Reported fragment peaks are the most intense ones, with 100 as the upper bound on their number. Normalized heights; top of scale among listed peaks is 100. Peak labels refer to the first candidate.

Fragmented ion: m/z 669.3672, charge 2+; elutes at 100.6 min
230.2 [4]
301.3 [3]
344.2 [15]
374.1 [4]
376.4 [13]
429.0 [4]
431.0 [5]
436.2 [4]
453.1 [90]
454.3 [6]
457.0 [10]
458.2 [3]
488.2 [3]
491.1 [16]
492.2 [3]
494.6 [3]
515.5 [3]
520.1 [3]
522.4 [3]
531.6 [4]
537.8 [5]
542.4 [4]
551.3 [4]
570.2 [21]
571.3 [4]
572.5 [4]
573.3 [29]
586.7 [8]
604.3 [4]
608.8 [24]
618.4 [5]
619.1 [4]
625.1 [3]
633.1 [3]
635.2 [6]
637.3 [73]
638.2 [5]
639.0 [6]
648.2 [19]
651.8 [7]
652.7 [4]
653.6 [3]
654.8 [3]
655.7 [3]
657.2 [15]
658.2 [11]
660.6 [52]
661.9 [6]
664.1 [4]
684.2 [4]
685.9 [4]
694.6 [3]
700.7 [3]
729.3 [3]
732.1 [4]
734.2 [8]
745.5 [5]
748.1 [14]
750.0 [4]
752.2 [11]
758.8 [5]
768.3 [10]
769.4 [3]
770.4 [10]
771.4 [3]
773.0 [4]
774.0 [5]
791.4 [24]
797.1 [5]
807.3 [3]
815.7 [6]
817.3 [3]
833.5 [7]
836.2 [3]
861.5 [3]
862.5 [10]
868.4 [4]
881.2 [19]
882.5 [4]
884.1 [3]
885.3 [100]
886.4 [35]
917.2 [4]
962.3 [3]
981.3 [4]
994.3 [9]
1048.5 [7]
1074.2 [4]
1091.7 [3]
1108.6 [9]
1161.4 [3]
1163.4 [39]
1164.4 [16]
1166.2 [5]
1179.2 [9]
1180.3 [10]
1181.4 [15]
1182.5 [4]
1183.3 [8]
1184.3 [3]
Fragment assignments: 344.2 b1 | 453.1 y3 | 457.0 b2 | 458.2 b2 isotope | 570.2 b3 | 571.3 b3 isotope | 657.2 b4 | 660.6 p-H2O^2 | 664.1 y5-NH3 | 768.3 y6 | 769.4 y6 isotope | 770.4 b5 | 771.4 b5 isotope | 868.4 b6-NH3 | 881.2 y7 | 885.3 b6 | 886.4 b6 isotope | 994.3 y8 | 1048.5 b7 | 1163.4 b8 | 1164.4 b8 isotope
Best hit: [TMT6plex]-NLLSIDYDR (secure, 99%)
Mods: a TMT 6/10/11-plex tag on the N-terminus | Formula: C56[13C]4H97N14[15N]O19 | Monoisotopic mass: 1336.7190 Da | Precursor error: +0.7 ppm | Matched intensity: 46% | Cleavages seen: 8 of 8 | Measured neutral mass: 1336.720 Da | Order not shown by the fragments: none

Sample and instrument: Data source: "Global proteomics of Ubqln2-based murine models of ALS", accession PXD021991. The study covers Homo sapiens and Mus musculus. Urea lysis, reduction/alkylation, methanol-chloroform precipitation, LysC/trypsin digestion, TMT10-plex labelling, basic-pH reversed-phase fractionation (12 fractions), nanoLC C18 with SPS-MS3 on an Orbitrap Fusion. Recorded for this sample: material: hippocampus; tmt channels: Ubqln2 knockout and wild type littermates mixed; method: TMT10-plex SPS-MS3, Orbitrap Fusion; fraction: 9. The peptides come from proteins digested with trypsin. Fragmentation type: CID. Fragment tolerance: 0.5 m/z.